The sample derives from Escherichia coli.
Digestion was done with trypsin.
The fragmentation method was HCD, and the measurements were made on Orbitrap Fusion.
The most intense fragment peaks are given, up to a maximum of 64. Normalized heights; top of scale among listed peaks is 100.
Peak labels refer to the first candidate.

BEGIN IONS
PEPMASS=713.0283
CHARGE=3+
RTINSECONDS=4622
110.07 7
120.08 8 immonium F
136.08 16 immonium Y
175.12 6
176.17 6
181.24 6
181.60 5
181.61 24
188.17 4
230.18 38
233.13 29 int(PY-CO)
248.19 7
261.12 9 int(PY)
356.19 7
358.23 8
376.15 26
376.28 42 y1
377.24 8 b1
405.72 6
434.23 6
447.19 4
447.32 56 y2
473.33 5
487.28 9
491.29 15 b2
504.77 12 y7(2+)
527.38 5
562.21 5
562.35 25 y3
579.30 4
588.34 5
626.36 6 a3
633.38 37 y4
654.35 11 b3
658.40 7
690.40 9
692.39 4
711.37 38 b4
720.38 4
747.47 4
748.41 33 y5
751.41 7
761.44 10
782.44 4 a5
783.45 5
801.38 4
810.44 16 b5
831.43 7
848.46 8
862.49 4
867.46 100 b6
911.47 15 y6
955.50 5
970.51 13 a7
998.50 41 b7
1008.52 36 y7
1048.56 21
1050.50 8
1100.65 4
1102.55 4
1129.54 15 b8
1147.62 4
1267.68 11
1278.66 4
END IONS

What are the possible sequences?
1. (tmt)-FNYGVGMMPYDADAK(tmt) [99%]

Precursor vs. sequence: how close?
With a calculated m/z of 713.0215, the error comes to +9.6 ppm.